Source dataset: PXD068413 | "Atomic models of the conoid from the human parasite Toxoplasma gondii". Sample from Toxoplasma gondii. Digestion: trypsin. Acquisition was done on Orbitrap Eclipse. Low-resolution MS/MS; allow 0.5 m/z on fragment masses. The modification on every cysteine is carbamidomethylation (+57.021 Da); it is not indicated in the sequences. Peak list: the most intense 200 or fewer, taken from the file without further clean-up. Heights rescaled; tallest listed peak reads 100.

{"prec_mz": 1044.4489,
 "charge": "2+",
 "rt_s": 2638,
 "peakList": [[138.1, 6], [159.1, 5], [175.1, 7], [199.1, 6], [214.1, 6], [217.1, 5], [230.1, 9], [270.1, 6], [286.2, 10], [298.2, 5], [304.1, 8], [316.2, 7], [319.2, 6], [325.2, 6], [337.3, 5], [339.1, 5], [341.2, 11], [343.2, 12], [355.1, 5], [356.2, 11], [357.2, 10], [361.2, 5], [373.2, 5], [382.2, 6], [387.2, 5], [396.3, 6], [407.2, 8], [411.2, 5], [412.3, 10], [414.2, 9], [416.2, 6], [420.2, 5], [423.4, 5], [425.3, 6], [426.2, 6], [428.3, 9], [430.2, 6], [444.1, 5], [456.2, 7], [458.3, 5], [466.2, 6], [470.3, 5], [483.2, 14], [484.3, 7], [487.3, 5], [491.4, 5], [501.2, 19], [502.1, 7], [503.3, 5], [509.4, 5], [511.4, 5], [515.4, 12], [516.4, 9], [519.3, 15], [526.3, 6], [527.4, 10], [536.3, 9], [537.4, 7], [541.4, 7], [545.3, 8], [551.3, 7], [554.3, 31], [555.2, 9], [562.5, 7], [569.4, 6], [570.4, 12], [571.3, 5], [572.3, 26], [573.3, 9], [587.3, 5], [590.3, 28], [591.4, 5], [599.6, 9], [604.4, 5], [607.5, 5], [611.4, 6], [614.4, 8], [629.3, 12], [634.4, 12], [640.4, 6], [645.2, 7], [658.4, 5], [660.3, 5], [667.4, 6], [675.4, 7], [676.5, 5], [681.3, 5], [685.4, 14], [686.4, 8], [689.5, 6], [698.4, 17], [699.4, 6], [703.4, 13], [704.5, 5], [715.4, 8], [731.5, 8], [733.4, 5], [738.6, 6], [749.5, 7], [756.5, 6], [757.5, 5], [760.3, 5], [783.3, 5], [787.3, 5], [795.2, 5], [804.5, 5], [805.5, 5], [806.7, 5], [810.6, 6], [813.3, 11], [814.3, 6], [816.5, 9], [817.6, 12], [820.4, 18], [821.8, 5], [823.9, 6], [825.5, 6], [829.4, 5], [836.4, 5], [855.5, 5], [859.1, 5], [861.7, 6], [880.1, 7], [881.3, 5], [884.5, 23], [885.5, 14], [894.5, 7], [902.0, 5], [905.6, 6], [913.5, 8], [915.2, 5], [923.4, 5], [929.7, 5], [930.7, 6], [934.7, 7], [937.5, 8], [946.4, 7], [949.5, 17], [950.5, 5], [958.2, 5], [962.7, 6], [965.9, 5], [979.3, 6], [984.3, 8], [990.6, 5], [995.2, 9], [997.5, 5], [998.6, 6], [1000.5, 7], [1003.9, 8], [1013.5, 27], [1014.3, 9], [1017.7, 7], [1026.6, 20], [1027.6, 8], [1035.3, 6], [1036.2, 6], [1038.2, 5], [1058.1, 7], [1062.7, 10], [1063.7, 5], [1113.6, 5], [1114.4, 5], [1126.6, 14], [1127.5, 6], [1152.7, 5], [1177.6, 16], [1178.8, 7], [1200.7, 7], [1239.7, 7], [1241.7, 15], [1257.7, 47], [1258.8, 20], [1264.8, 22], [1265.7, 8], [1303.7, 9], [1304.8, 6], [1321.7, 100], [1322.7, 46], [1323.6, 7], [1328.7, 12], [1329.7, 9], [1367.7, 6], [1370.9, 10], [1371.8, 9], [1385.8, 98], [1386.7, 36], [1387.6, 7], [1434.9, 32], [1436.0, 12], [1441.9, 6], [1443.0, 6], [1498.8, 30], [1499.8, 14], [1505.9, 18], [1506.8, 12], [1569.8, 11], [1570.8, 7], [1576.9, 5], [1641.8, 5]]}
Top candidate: GSSESAAIGSDLEADM(ox)QM(ox)TR
Reliability: near certain
Elemental formula: C80H134N24O37S2
Error: +2.4 ppm
Bonds covered: 14 of 19
Protein match: Mitochondrial carrier superfamily protein (TGME49_216660, A0A125YFT1)
Residues: 295-314
Stretches of unproven order: G1-E4, S5-A6, M18-T19
Fragment ions: 175.1 (y1), 343.2 (b4-H2O), 361.2 (b4), 423.4 (y3), 430.2 (b5-H2O), 491.4 (a6), 501.2 (b6-H2O), 502.1 (b6-H2O iso1), 519.3 (b6), 551.3 (y4), 562.5 (a7), 572.3 (b7-H2O), 573.3 (b7-H2O iso1), 590.3 (b7), 591.4 (b7 iso1), 685.4 (b8-H2O), 686.4 (b8-H2O iso1), 698.4 (y5), 699.4 (y5 iso1), 703.4 (b8), 704.5 (b8 iso1), 813.3 (y6), 814.3 (y6 iso1), 884.5 (y7), 885.5 (y7 iso1), 1013.5 (y8), 1014.3 (y8 iso1), 1126.6 (y9), 1127.5 (y9 iso1), 1241.7 (y10), 1257.7 (b14-H2O), 1258.8 (b14-H2O iso1), 1328.7 (y11), 1329.7 (y11 iso1), 1367.7 (y12-H2O), 1385.8 (y12), 1386.7 (y12 iso1), 1498.8 (y13), 1499.8 (y13 iso1), 1569.8 (y14), 1570.8 (y14 iso1)